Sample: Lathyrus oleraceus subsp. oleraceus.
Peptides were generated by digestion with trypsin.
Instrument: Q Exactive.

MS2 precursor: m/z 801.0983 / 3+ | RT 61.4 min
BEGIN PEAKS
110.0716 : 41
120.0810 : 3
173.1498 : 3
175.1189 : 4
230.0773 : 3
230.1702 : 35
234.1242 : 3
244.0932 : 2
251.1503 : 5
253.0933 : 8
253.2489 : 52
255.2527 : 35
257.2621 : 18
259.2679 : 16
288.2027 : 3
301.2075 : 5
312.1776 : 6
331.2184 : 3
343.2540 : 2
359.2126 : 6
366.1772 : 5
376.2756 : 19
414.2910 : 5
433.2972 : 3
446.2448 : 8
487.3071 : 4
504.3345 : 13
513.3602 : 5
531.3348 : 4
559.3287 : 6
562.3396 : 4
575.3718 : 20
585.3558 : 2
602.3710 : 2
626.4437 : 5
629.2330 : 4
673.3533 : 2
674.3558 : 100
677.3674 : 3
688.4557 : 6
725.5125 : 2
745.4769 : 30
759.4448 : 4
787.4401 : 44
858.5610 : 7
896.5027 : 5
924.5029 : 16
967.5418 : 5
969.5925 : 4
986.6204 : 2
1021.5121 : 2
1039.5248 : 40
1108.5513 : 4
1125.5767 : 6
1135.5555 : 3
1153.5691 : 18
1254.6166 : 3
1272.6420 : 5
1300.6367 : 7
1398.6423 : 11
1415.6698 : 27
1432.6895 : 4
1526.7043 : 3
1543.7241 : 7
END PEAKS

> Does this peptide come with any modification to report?
Yes, a TMT 6/10/11-plex tag on the N-terminus and a TMT 6/10/11-plex tag on K17.

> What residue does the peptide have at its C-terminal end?
Lysine, symbol K.

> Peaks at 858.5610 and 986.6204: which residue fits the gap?
Observed difference: 128.0594. Matching residue: glutamine (Q). Residue mass: 128.0586.

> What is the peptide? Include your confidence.
(tmt)-ESIDLHDNFDQIGLAQK(tmt)
Match probability: 0.99
Lower-ranked matches: none close

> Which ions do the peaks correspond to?
376.2756 (y1) | 504.3345 (y2) | 575.3718 (y3) | 688.4557 (y4) | 745.4769 (y5) | 858.5610 (y6) | 986.6204 (y7) | 359.2126 (b1) | 446.2448 (b2) | 559.3287 (b3) | 674.3558 (b4) | 787.4401 (b5) | 924.5029 (b6) | 1039.5248 (b7) | 1153.5691 (b8) | 1300.6367 (b9) | 1415.6698 (b10) | 1543.7241 (b11) | 487.3071 (y2-NH3) | 969.5925 (y7-NH3) | 1021.5121 (b7-H2O) | 1135.5555 (b8-H2O) | 1398.6423 (b10-NH3) | 1526.7043 (b11-NH3) | 331.2184 (a1) | 531.3348 (a3) | 759.4448 (a5) | 896.5027 (a6) | 1125.5767 (a8) | 1272.6420 (a9) | 230.0773 (int(DN)) | 244.0932 (int(DQ)) | 251.1503 (int(LH)) | 253.0933 (int(HD)) | 366.1772 (int(DLH)) | 110.0716 (immonium H) | 120.0810 (immonium F) | 230.1702 (tag ion)